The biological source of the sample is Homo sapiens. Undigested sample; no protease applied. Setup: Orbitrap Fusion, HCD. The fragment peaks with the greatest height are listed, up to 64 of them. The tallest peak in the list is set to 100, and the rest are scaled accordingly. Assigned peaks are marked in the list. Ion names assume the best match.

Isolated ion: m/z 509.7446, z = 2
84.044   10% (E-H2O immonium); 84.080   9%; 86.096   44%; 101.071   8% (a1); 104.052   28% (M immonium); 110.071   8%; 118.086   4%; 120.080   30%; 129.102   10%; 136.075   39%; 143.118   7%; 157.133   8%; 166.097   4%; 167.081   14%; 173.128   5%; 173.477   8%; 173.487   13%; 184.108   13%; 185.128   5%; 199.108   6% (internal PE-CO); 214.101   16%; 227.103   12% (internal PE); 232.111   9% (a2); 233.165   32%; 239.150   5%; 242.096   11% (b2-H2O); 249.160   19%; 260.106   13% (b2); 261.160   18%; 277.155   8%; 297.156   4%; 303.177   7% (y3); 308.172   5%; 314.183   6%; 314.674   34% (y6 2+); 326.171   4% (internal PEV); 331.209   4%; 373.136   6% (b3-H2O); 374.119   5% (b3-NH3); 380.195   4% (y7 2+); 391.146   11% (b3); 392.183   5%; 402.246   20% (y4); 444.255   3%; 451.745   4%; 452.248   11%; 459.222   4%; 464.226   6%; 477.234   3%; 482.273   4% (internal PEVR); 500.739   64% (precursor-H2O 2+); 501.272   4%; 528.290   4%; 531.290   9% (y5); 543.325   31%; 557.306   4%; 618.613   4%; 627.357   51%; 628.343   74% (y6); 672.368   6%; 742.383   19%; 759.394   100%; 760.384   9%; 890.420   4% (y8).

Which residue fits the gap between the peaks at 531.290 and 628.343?
The spacing of 97.053 matches proline (P), whose residue mass is 97.053.

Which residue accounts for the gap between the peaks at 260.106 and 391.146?
The match is methionine (M): gap 131.040, residue mass 131.040.

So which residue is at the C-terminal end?
A = alanine.

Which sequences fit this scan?
1) QMMPEVRGA | confident
Looks chimeric with: FISEPARTV [z=2] - y1 = 118.086; b2 = 261.160; b4 = 477.234; y5 = 543.325; y6 = 672.368; y7 = 759.394